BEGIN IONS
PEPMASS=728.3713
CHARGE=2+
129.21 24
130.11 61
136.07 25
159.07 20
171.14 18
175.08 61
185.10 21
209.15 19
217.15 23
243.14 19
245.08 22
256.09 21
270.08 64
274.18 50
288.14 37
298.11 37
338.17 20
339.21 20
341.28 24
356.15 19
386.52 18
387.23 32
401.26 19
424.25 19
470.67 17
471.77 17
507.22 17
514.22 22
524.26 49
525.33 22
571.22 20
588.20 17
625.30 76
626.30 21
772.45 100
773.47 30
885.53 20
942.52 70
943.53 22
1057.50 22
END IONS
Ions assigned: 159.07 (imm(W)) | 175.08 (y1) | 270.08 (a2) | 288.14 (y2) | 298.11 (b2) | 387.23 (y3) | 471.77 (y8(2+)) | 507.22 (y4-NH3) | 514.22 (b4) | 524.26 (y4) | 525.33 (y4+i) | 571.22 (b5) | 625.30 (y5) | 626.30 (y5+i) | 772.45 (y6) | 773.47 (y6+i) | 885.53 (y7) | 942.52 (y8) | 943.53 (y8+i) | 1057.50 (y9)
Leading candidate: [Dehydrated]-EWTDGLFTHVLR, probability 0.99
Formula: C68H98N18O18
Theoretical neutral mass: 1454.7306 Da
Error: -1.8 ppm
From protein: Cytoplasmic dynein 1 heavy chain 1 (Dync1h1, Q9JHU4)
Residues: 2272-2283
Measured neutral mass: 1454.728 Da
Residues whose order the peaks leave open: E1-W2

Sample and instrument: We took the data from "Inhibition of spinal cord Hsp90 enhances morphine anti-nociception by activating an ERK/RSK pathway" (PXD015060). Derived from Mus musculus. Experimental condition: material: spinal cord lysate; extract: SDS-PAGE gel slice, in-gel trypsin digest. The instrument was Orbitrap Fusion Lumos. Fragment masses are of low resolution, good to about 0.5 m/z.